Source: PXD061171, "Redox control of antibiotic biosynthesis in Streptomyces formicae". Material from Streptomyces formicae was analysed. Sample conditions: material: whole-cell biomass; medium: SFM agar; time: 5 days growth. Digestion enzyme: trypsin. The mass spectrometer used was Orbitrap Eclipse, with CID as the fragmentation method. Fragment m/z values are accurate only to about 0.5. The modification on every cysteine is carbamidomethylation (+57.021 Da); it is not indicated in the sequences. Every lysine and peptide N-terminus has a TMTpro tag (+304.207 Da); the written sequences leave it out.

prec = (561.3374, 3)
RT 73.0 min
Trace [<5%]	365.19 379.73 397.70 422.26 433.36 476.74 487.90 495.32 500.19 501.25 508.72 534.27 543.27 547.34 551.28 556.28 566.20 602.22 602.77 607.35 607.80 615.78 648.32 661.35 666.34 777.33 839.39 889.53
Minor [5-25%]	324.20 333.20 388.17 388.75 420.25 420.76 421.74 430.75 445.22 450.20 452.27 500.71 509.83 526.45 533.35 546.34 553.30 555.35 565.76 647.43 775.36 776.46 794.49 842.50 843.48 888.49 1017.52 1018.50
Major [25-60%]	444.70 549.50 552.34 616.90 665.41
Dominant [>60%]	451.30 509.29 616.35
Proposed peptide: AGLDNLELTK, confident, 99%
Modifications: only the fixed ones
Theoretical neutral mass: 1680.9907 Da
Intensity explained: 65%
Cleavages seen: 7 of 9
Precursor neutral mass: 1680.990 Da
Cleavage: one end was not made by the enzyme
Annotated peaks:
451.30,y1
552.34,y2
665.41,y3
794.49,y4
546.34,b3
661.35,b4
775.36,b5
388.17,b5++
888.49,b6
444.70,b6++
1017.52,b7
509.29,b7++
565.76,b8++
616.35,b9++
647.43,y3-H2O
500.71,b7-H2O++ or b7-NH3++
555.35,precursor-H2O+++
452.27,y1 isotope
547.34,b3 isotope
553.30,y2 isotope
648.32,y3-H2O isotope
666.34,y3 isotope
1018.50,b7 isotope